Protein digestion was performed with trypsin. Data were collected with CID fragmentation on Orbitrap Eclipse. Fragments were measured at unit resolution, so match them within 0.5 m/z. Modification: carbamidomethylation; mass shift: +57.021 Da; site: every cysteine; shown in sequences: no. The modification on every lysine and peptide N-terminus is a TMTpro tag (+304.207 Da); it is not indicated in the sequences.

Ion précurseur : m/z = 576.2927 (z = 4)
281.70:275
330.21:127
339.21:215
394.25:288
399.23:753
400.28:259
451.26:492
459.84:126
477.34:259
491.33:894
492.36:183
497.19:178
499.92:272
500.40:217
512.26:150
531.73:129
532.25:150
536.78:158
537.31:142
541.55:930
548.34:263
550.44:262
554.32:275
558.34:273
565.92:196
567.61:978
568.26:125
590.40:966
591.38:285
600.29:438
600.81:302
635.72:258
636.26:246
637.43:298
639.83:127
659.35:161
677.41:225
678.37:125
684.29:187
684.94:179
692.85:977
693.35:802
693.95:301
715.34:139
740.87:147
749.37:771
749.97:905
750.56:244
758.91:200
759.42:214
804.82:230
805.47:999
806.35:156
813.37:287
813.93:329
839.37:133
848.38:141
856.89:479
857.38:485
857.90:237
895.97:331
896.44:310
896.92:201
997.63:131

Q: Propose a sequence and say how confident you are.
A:
1) WVSQINAHFECNIHSR (99%)

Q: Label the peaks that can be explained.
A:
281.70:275 ?
330.21:127 ?
339.21:215 ?
394.25:288 ?
399.23:753 y3
400.28:259 y3 M+1
451.26:492 ?
459.84:126 ?
477.34:259 ?
491.33:894 b1
492.36:183 b1 M+1
497.19:178 ?
499.92:272 ?
500.40:217 ?
512.26:150 y4
531.73:129 y8++
532.25:150 ?
536.78:158 ?
537.31:142 ?
541.55:930 ?
548.34:263 ?
550.44:262 ?
554.32:275 ?
558.34:273 ?
565.92:196 ?
567.61:978 ?
568.26:125 ?
590.40:966 b2
591.38:285 b2 M+1
600.29:438 y9++
600.81:302 ?
635.72:258 y10++
636.26:246 ?
637.43:298 ?
639.83:127 ?
659.35:161 b3-H2O
677.41:225 b3
678.37:125 b3 M+1
684.29:187 ?
684.94:179 ?
692.85:977 y11++
693.35:802 ?
693.95:301 ?
715.34:139 ?
740.87:147 ?
749.37:771 y12++
749.97:905 ?
750.56:244 ?
758.91:200 b10++
759.42:214 ?
804.82:230 ?
805.47:999 b4
806.35:156 b4 M+1
813.37:287 y13++
813.93:329 ?
839.37:133 ?
848.38:141 ?
856.89:479 ?
857.38:485 y14++
857.90:237 ?
895.97:331 b12++
896.44:310 ?
896.92:201 ?
997.63:131 ?

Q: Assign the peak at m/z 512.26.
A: It is y4 at m/z 512.26: the last 4 residues (IHSR), charge 1+.

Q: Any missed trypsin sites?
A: Zero.

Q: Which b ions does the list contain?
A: b1, b2, b3, b4, b10 and b12.

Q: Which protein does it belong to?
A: Geranyl diphosphate 2-C-methyltransferase (KY5_0685, A0A291Q2F3), residues 219 to 234.